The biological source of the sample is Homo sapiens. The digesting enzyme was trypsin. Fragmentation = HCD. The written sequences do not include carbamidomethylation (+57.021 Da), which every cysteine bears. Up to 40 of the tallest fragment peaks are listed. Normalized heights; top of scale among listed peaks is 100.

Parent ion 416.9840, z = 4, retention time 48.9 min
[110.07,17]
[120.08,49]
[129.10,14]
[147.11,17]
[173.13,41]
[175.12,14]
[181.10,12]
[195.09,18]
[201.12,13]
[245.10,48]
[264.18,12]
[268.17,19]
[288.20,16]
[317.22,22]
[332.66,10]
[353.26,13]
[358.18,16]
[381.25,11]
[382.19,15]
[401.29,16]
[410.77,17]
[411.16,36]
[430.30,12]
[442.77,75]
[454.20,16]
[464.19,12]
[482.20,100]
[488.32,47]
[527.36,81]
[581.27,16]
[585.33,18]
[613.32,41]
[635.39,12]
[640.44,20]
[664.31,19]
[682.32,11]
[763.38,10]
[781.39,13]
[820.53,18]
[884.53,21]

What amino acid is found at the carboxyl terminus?
K (lysine).

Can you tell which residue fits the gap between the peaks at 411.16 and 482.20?
The step is 71.04; alanine (A) has residue mass 71.04 and matches it.

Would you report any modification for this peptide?
Yes, this peptide carries oxidation on M10.

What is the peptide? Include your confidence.
HGSEAVTVPM(ox)IPLGLK
Assignment confidence: 0.99

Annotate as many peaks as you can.
* 482.20 = b5+
* 527.36 = y5+
* 442.77 = y8++
* 245.10 = int. PM(ox)
* 173.13 = int. VT-CO
* 411.16 = b4+
* 317.22 = y3+
* 884.53 = y8+
* 640.44 = y6+
* 268.17 = int. PLG
* 664.31 = b7-H2O+
* 820.53 = y8-CH4SO+
* 195.09 = b2+
* 147.11 = y1+
* 110.07 = imm H
* 410.77 = y8-CH4SO++
* 358.18 = int. PM(ox)I
* 581.27 = b6+
* 454.20 = a5+
* 382.19 = b8-H2O++
* 129.10 = y1-H2O+
* 201.12 = int. VT
* 781.39 = b8+
* 464.19 = b5-H2O+
* 264.18 = y5++
* 430.30 = y4+
* 381.25 = int. IPLG
* 682.32 = b7+
* 332.66 = b7-H2O++
* 763.38 = b8-H2O+

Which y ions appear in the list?
y1, y3, y4, y5, y6 and y8.